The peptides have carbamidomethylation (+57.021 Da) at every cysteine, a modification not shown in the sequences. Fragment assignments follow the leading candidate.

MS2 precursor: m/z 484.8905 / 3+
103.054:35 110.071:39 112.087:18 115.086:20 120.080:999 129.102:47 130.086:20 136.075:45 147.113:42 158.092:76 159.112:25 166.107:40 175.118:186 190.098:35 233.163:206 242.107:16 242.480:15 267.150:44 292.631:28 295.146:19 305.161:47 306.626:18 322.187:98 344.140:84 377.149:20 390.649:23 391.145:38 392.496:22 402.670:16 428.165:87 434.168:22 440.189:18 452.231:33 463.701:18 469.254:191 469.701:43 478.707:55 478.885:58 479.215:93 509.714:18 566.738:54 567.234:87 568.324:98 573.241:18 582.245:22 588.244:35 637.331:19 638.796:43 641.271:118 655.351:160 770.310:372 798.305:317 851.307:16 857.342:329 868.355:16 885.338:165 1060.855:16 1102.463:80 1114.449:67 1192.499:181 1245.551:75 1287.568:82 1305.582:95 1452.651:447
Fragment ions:
112.087: immonium R-NH3
120.080: immonium F
158.092: y1-NH3
175.118: y1
233.163: a2
305.161: y2-NH3
322.187: y2
402.670: y6-H2O++
440.189: y7++
452.231: y3-NH3
469.254: y3
478.885: p-H2O+++
479.215: p-NH3+++
568.324: y4
588.244: y10-NH3++
655.351: y5
770.310: a7
798.305: b7
857.342: a8
885.338: b8
1114.449: b10-NH3
1192.499: y10
1287.568: y11-H2O
1305.582: y11
1452.651: p
Interpretation: FINAQGESVFFR plus a calcium ion in place of two protons (+37.947 Da), site not determined [0.90]

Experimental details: The peptides come from proteins digested with trypsin. Data acquired on Q Exactive. Fragments with a clear isotope pattern were recalculated as singly charged ions.